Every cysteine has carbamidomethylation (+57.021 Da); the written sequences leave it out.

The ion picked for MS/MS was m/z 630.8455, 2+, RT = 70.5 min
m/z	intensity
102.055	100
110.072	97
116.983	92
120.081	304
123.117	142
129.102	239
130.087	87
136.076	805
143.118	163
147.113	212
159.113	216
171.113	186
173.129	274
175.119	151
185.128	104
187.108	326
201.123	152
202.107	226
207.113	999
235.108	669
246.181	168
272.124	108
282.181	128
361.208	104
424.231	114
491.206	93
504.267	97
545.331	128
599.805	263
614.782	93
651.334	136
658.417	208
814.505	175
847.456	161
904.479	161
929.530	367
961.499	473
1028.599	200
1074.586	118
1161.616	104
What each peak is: 102.055 [Imm-E] | 120.081 [Imm-F] | 129.102 [y1-H2O] | 130.087 [y1-NH3] | 147.113 [y1] | 159.113 [a2] | 187.108 [b2] | 282.181 [b3-H2O] | 424.231 [y7^2] | 504.267 [y4] | 651.334 [y5] | 847.456 [y7] | 904.479 [y8] | 961.499 [y9] | 1074.586 [y10] | 1161.616 [y11]
Proposed peptide: VSLGGPVFDLEK
Confidence in the match: very strong, 99%
Mods: none
Monoisotopic mass: 1259.6762 Da
Share of listed intensity explained: 33%
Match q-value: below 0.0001

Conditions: Cleaved with trypsin. The measurements used Q Exactive HF-X as the mass spectrometer and HCD for fragmentation.